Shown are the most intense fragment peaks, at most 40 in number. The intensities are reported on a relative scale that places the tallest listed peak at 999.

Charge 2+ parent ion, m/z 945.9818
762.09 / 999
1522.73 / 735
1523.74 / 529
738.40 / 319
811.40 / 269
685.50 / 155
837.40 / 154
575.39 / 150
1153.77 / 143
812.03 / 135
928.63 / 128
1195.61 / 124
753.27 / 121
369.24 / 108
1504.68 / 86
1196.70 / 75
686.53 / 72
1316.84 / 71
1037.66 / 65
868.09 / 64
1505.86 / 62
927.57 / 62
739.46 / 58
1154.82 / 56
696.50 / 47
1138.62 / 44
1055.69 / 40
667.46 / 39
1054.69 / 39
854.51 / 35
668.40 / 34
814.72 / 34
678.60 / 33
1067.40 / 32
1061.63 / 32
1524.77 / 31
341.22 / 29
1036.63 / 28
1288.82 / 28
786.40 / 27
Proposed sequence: GVLVPTEGTSLVYGNDNR - almost certain, 99%
PTMs: none | Molecular formula: C81H131N23O29 | Monoisotopic mass: 1889.9483 Da | Share of listed intensity explained: 83% | Backbone bonds with an ion: 9 of 17 | Order not fixed by the main ion series: G1-V2, P5-E7, S10-L11, G14-R18
Peak annotations:
341.22	a4
369.24	b4
575.39	y5
678.60	b7-H2O
696.50	b7
738.40	y6
739.46	y6 iso1
753.27	b8 or y14-H2O(2+)
762.09	y14(2+)
811.40	y15(2+)
837.40	y7
854.51	b9
868.09	y16(2+)
1036.63	b11-H2O
1037.66	y9
1054.69	b11
1138.62	y10
1153.77	b12
1154.82	b12 iso1
1195.61	y11
1196.70	y11 iso1
1288.82	a13
1316.84	b13
1504.68	y14-H2O
1522.73	y14
1523.74	y14 iso1

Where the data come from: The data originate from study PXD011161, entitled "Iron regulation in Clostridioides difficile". The material is from Clostridioides difficile 050-P50-2011. Digestion of the proteins employed trypsin. Recorded with CID fragmentation (instrument: LTQ Orbitrap Elite). Expect fragment mass errors of up to 0.5 m/z.